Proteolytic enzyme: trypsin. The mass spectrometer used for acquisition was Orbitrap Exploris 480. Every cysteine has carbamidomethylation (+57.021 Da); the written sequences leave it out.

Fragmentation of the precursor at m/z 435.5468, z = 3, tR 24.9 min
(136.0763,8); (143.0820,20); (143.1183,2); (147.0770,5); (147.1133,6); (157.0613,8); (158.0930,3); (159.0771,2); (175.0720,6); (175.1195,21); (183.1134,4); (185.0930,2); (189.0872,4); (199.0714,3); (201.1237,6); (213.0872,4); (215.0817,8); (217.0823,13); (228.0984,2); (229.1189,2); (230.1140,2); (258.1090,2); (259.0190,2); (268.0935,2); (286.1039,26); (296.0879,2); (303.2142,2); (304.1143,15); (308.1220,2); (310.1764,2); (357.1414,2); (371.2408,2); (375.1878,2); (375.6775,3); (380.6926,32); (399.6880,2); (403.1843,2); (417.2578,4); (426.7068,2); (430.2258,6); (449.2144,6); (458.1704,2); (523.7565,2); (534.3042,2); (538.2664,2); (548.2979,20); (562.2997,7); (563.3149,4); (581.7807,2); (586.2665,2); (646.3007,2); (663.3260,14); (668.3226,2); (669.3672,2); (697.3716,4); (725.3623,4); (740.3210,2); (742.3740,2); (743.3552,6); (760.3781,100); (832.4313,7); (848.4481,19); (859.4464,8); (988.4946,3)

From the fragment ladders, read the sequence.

The 3+ precursor at m/z 435.5468 corresponds to a neutral mass of 1303.619 Da.

y ions, from the C-terminus, starting at water plus a proton (19.018):
y1 175.1195: +156.1017 = R
y2 303.2142: +128.0947 = K
y3 417.2578: +114.0436 = N
y4 548.2979: +131.0401 = M
y5 663.3260: +115.0281 = D
y6 760.3781: +97.0521 = P
y7 859.4464: +99.0683 = V
y8 988.4946: +129.0482 = E
Last y ion to whole peptide (MH+): 316.13 = possibly C(+57.02) + R

Here is the b series, read from the N-terminus and starting from a proton (1.007):
b2 143.0820: +142.0747 = tentatively A + A
b3 230.1140: +87.0320 = S

From b 230.1140, y 988.4946 and the neutral mass: 87.02 = S

Combined: <gap 142.0747>SSEVPDMNKR. These steps give only the mass of each gap.

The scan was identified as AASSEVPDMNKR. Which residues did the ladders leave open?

- AA: calculated 142.074, observed 142.0747
Whole peptide: calculated 1303.619 Da, measured 1303.619.

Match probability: 99%
Peak labels: b2 143.08, int SS-CO 147.08, int SS-H2O 157.06, y1-NH3 158.09, int AS 159.08, int SS 175.07, y1 175.12, int PD-CO 185.09, int SE-CO 189.09, int SE-H2O 199.07, int EV-CO 201.12, int PD 213.09, int SE 217.08, int EV 229.12, b3 230.11, int SSE-H2O 286.10, y2 303.21, int SSE 304.11, y6^2+ 380.69, int SSEV 403.18, y3 417.26, y7^2+ 430.23, int PDMN 458.17, y9^2+ 538.27, y4 548.30, y10^2+ 581.78, int PDMNK 586.27, y5-NH3 646.30, y5 663.33, y6-H2O 742.37, y6-NH3 743.36, y6 760.38, y7 859.45, y8 988.49